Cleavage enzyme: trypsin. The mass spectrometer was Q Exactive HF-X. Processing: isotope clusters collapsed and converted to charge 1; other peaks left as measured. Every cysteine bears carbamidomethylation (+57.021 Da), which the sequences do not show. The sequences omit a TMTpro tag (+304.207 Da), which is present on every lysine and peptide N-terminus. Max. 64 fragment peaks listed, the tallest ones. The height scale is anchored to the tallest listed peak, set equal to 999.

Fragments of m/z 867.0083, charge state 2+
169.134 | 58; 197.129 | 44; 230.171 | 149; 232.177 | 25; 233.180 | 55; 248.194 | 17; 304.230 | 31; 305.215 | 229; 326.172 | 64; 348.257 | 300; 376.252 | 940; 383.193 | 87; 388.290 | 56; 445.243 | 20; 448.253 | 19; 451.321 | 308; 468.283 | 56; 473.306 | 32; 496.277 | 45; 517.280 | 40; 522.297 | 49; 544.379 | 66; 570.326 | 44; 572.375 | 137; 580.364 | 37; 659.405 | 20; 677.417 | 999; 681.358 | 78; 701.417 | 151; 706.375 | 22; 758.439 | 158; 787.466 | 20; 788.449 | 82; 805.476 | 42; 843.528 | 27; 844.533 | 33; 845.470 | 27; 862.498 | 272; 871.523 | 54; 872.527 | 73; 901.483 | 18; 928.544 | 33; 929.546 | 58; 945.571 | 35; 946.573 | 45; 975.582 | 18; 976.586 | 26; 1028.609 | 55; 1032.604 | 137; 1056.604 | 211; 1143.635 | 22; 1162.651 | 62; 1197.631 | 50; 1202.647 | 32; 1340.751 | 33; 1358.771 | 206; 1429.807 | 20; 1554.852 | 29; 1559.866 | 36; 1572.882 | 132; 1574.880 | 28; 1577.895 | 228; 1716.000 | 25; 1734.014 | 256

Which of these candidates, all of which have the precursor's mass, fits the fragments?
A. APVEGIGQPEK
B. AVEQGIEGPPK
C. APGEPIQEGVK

Answer: A

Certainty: 99%
Fragment assignments:
- 169.134: int PV-CO
- 197.129: int PV
- 305.215: tag ion
- 326.172: int PVE
- 348.257: a1
- 376.252: b1
- 383.193: int PVEG
- 451.321: y1
- 473.306: b2
- 496.277: int PVEGI
- 544.379: a3
- 572.375: b3
- 580.364: y2
- 659.405: y3-H2O
- 677.417: y3
- 701.417: b4
- 758.439: b5
- 787.466: y4-H2O
- 788.449: y4-NH3
- 805.476: y4
- 843.528: a6
- 845.470: y5-NH3
- 862.498: y5
- 871.523: b6
- 928.544: b7
- 975.582: y6
- 1028.609: a8
- 1032.604: y7
- 1056.604: b8
- 1143.635: y8-H2O
- 1340.751: y10-NH3